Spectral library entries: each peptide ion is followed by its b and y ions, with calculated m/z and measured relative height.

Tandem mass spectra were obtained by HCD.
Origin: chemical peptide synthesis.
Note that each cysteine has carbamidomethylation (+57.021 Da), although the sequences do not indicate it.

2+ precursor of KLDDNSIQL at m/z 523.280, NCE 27
(132.102, 88) y(1),
(260.160, 87) y(2),
(357.213, 7) b(3),
(472.240, 5) b(4),
(586.283, 12) b(5),
(673.315, 100) b(6),
(786.399, 75) b(7),
(914.458, 15) b(8),
(917.457, 6) y(8)

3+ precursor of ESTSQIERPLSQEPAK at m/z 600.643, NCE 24
(147.113, 16) y(1),
(217.082, 14) b(2),
(435.240, 13) y(8)^2+,
(513.291, 27) y(9)^2+,
(577.812, 94) y(10)^2+,
(634.354, 100) y(11)^2+,
(698.383, 54) y(12)^2+,
(741.899, 55) y(13)^2+,
(792.423, 40) y(14)^2+,
(869.473, 14) y(8)

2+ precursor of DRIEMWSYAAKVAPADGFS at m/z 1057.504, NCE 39
(514.262, 55) b(4),
(593.257, 94) y(6),
(645.302, 35) b(5),
(725.861, 41) b(12)^2+,
(831.382, 26) b(6),
(918.414, 49) b(7),
(1081.477, 57) b(8),
(1152.514, 91) b(9),
(1223.551, 86) b(10),
(1351.646, 100) b(11),
(1450.715, 39) b(12),
(1521.752, 25) b(13)

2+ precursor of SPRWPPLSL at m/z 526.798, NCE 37
(132.102, 65) y(1),
(185.092, 6) b(2),
(219.134, 100) y(2),
(264.140, 9) b(4)^2+,
(312.666, 95) b(5)^2+,
(341.193, 51) b(3),
(361.193, 24) b(6)^2+,
(417.735, 4) b(7)^2+,
(429.271, 8) y(4),
(526.324, 20) y(5),
(527.273, 64) b(4),
(624.325, 14) b(5),
(721.378, 5) b(6),
(834.462, 62) b(7),
(868.504, 4) y(7),
(921.494, 14) b(8)

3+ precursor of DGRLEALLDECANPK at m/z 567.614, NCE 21
(147.113, 1) y(1),
(244.166, 24) y(2),
(286.145, 1) b(5)^2+,
(295.142, 4) y(5)^2+,
(321.664, 4) b(6)^2+,
(329.157, 1) b(3),
(358.208, 13) y(3),
(359.663, 6) y(6)^2+,
(378.206, 29) b(7)^2+,
(417.177, 23) y(7)^2+,
(429.246, 14) y(4),
(434.748, 28) b(8)^2+,
(442.241, 1) b(4),
(473.719, 31) y(8)^2+,
(492.261, 19) b(9)^2+,
(530.261, 4) y(9)^2+,
(556.783, 9) b(10)^2+,
(565.779, 2) y(10)^2+,
(571.283, 7) b(5),
(589.276, 31) y(5),
(636.798, 4) b(11)^2+,
(642.321, 35) b(6),
(672.317, 4) b(12)^2+,
(718.319, 29) y(6),
(729.338, 6) b(13)^2+,
(755.405, 100) b(7),
(777.865, 1) b(14)^2+,
(793.404, 1) y(14)^2+,
(833.346, 84) y(7),
(868.489, 22) b(8),
(946.430, 19) y(8),
(983.516, 9) b(9),
(1059.514, 1) y(9),
(1112.558, 3) b(10)

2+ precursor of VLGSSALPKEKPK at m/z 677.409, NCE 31
(213.160, 22) b(2),
(244.166, 38) y(2),
(372.261, 15) y(3),
(515.282, 12) b(6),
(571.332, 44) y(11)^2+,
(627.874, 32) y(12)^2+,
(628.366, 31) b(7),
(726.451, 100) y(6),
(839.535, 19) y(7),
(997.604, 15) y(9),
(1110.652, 15) b(11),
(1141.658, 74) y(11)

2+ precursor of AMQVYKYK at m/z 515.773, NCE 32
(147.113, 76) y(1),
(203.085, 51) b(2),
(310.176, 47) y(2),
(331.143, 48) b(3),
(414.734, 25) y(6)^2+,
(430.212, 12) b(4),
(438.271, 27) y(3),
(480.255, 47) y(7)^2+,
(593.275, 4) b(5),
(601.334, 89) y(4),
(700.403, 100) y(5),
(828.461, 94) y(6),
(884.433, 11) b(7),
(959.502, 9) y(7)

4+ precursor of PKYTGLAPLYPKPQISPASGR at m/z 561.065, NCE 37
(175.119, 28) y(1),
(195.113, 4) b(3)^2+,
(226.155, 91) b(2),
(244.135, 13) y(5)^2+,
(319.172, 7) y(3),
(389.218, 26) b(3),
(390.210, 16) y(4),
(408.222, 6) y(8)^2+,
(414.734, 4) b(8)^2+,
(456.749, 46) y(9)^2+,
(471.276, 4) b(9)^2+,
(487.262, 79) y(5),
(504.284, 9) y(14)^3+,
(520.796, 24) y(10)^2+,
(547.287, 7) b(5),
(569.322, 49) y(11)^2+,
(574.294, 47) y(6),
(650.854, 45) y(12)^2+,
(660.372, 16) b(6),
(687.378, 29) y(7),
(707.396, 12) y(13)^2+,
(731.409, 30) b(7),
(755.922, 21) y(14)^2+,
(815.437, 6) y(8),
(912.490, 100) y(9),
(941.545, 12) b(9),
(1040.585, 6) y(10),
(1104.609, 5) b(10),
(1137.637, 24) y(11)

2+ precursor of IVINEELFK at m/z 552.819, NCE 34
(147.113, 16) y(1),
(213.160, 60) b(2),
(294.181, 16) y(2),
(326.244, 1) b(3),
(390.200, 1) y(6)^2+,
(407.265, 16) y(3),
(446.742, 2) y(7)^2+,
(496.277, 2) y(8)^2+,
(536.308, 11) y(4),
(665.350, 12) y(5),
(698.372, 3) b(6),
(779.393, 41) y(6),
(892.477, 100) y(7),
(991.546, 21) y(8)

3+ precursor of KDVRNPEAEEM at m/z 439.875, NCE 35
(150.058, 100) y(1),
(244.129, 5) b(2),
(279.101, 1) y(2),
(307.174, 3) b(5)^2+,
(343.198, 2) b(3),
(355.701, 4) b(6)^2+,
(420.222, 30) b(7)^2+,
(455.741, 49) b(8)^2+,
(499.299, 3) b(4),
(520.262, 41) b(9)^2+,
(584.783, 14) b(10)^2+,
(613.342, 9) b(5),
(710.394, 1) b(6),
(839.437, 11) b(7),
(910.474, 8) b(8),
(1039.517, 9) b(9)